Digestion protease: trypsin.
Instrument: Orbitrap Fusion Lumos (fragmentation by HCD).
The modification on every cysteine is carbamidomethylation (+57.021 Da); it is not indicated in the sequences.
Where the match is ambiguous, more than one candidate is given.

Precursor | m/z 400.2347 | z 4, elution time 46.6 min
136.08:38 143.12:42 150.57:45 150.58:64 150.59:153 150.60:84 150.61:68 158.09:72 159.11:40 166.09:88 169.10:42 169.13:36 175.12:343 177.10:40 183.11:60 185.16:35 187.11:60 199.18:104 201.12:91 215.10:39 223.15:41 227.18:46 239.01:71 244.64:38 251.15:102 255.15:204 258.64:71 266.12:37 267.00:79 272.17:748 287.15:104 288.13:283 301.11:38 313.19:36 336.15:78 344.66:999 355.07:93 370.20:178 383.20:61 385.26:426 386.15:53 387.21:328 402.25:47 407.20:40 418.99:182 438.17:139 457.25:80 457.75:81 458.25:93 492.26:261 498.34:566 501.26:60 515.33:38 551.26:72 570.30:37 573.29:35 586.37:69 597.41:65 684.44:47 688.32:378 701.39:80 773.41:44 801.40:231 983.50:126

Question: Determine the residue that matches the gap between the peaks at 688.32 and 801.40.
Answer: The observed gap, 113.08, agrees with the residue mass of leucine or isoleucine (L/I), 113.08.

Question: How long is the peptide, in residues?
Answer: Number of residues: 14.

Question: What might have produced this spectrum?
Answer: HLHQGDILSVIIPR (0.99)

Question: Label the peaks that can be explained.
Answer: b6(2+) (344.66); y2 (272.17); y4 (498.34); y3 (385.26); b6 (688.32); y1 (175.12); b9-H2O(2+) (492.26); b7 (801.40); y2-NH3 (255.15); b3-H2O (370.20); int HQGD (438.17); b9-H2O (983.50); b5(2+) (287.15); int IL-CO (199.18); b2 (251.15); b8(2+) 13C (458.25); int LS (201.12); b8(2+) (457.75); b6-NH3(2+) (336.15); y1-NH3 (158.09); b4(2+) (258.64); y5 (597.41); int LS-H2O (183.11); b9(2+) (501.26); int SV (187.11); y6 (684.44); int IL (227.18); a7 (773.41); int SV-H2O (169.10); a2 (223.15); int SV-CO (159.11); int QGD (301.11); int HQ (266.12); b5 (573.29)